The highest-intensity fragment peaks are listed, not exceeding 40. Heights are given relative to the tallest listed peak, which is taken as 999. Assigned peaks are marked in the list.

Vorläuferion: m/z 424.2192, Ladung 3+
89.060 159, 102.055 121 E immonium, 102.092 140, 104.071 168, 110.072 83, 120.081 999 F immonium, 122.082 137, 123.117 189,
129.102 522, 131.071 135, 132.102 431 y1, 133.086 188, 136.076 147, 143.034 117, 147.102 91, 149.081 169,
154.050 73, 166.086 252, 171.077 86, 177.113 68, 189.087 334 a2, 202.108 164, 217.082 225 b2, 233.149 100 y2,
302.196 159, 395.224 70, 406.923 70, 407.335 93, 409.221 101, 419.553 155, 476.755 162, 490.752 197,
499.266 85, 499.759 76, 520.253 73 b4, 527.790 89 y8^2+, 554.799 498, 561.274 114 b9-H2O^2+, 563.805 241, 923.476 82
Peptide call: SEFRKNFETL
Est. probability: 0.90
Mods: none; Formula: C57H87N15O18; Error: +0.3 ppm; Cleavages seen: 4 of 9; Measured neutral mass: 1269.636 Da; Order not shown by the fragments: S1-E2, F3-R4, K5-E8

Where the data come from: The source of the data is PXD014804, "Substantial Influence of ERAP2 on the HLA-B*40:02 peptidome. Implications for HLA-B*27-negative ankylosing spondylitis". The sample originates from Homo sapiens. The peptides went into the measurement without being digested by a protease. Tandem mass spectra were obtained on Q Exactive by means of HCD fragmentation.